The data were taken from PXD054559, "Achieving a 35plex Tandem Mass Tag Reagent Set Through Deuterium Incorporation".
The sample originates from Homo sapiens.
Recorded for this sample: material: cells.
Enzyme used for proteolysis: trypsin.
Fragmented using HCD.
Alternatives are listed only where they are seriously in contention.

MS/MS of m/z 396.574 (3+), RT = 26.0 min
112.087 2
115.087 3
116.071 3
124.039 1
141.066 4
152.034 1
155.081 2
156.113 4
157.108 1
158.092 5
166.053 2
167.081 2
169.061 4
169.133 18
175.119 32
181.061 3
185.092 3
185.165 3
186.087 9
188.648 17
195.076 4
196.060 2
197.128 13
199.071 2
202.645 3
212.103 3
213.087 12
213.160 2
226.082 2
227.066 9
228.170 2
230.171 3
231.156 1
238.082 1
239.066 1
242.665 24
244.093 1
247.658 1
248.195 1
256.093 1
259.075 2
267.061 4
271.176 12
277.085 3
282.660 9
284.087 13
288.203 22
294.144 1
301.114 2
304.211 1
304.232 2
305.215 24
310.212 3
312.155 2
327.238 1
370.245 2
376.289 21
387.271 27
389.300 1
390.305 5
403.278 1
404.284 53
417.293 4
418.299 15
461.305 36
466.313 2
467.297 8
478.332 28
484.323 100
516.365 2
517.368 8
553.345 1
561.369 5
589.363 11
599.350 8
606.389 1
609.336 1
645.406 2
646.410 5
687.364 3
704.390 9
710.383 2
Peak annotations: 175.12 y1 +R; 288.20 y2 +L; 387.27 y3 +V; 484.32 y4 +P; 242.67 y4^2; 599.35 y5 +D; 404.28 b1 +[TMTpro]-V; 461.31 b2 +G; 589.36 b3 +Q; 704.39 b4 +D; 157.11 y1-H2O; 158.09 y1-NH3; 271.18 y2-NH3; 370.25 y3-NH3; 466.31 y4-H2O; 467.30 y4-NH3; 710.38 y6-NH3; 687.36 b4-NH3; 376.29 a1; 561.37 a3; 169.13 int. PV-CO; 185.09 int. DP-CO; 185.17 int. VL-CO; 186.09 int. GQ; 197.13 int. PV; 213.09 int. DP; 213.16 int. VL; 244.09 int. QD; 301.11 int. GQD; 310.21 int. PVL; 312.16 int. DPV; 112.09 immonium R-NH3; 305.22 whole tag
Sequences that fit:
1. [TMTpro]-VGQDPVLR | high
Mods: a TMTpro tag on the N-terminus
Monoisotopic mass: 1186.6995 Da
Explained intensity: 71%
Bonds covered: 7 of 7
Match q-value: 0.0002
Protein: Single-stranded DNA-binding protein, mitochondrial (SSBP1, Q04837)
Organism: Homo sapiens